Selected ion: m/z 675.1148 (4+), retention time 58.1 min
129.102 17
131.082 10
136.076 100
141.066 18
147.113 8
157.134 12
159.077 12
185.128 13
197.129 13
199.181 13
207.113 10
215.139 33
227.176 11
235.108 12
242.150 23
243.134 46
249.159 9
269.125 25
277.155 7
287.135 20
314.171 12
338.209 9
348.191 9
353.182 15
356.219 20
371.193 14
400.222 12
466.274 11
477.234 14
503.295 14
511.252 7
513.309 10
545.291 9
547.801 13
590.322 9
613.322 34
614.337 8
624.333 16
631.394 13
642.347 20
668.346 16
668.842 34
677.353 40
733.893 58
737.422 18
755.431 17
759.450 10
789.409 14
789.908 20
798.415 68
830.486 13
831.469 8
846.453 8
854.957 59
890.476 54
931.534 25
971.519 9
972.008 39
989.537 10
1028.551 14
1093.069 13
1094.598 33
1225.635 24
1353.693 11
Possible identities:
* GTQLLEIYALEIQMYTAQKNNKK [99%]
Theoretical neutral mass: 2696.4207 Da; Error: +3.5 ppm; Bonds covered: 19 of 22; Protein: COP9 signalosome complex subunit 2 (COPS2, P61201); Stretches of unproven order: G1-T2, N20-K22
Peak assignments: 136.076 = imm Y, 798.415 = y(13)²⁺, 854.957 = y(14)²⁺, 733.893 = y(12)²⁺, 890.476 = y(15)²⁺, 243.134 = int. LE, 677.353 = y(11)²⁺, 972.008 = y(16)²⁺, 613.322 = y(10)²⁺, 668.842 = y(11)-NH3²⁺, 215.139 = int. LE-CO, 1094.598 = y(9), 269.125 = b(3)-H2O, 931.534 = y(8), 1225.635 = y(10), 242.150 = int. QL, 789.908 = y(13)-NH3²⁺, 642.347 = b(6), 356.219 = int. LLE, 287.135 = b(3), 141.066 = b(2)-H2O, 737.422 = b(7)-H2O, 755.431 = b(7), 129.102 = y(1)-H2O, 668.346 = y(11)-H2O²⁺, 624.333 = b(6)-H2O, 353.182 = int. EIQ-H2O, 371.193 = int. EIQ, 1028.551 = y(17)²⁺, 503.295 = y(4), 477.234 = int. EIYA, 789.409 = y(13)-H2O²⁺, 199.181 = int. LL-CO, 830.486 = y(7), 631.394 = y(5), 547.801 = y(9)²⁺, 185.128 = int. AL, 1093.069 = y(18)²⁺, 159.077 = b(2), 314.171 = int. ALE, 235.108 = int. YA, 157.134 = int. AL-CO, 400.222 = b(4), 466.274 = y(8)²⁺, 1353.693 = y(11), 227.176 = int. LL, 989.537 = b(9), 131.082 = a(2), 513.309 = b(5), 759.450 = y(6), 207.113 = int. YA-CO, 249.159 = int. IY-CO, 338.209 = int. LLE-H2O, 348.191 = int. IYA, 971.519 = b(9)-H2O, 846.453 = y(14)-NH3²⁺, 147.113 = y(1), 277.155 = int. IY

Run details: Sample source (organism): Homo sapiens. Protein digestion was performed with trypsin. The peptide ions were fragmented by HCD.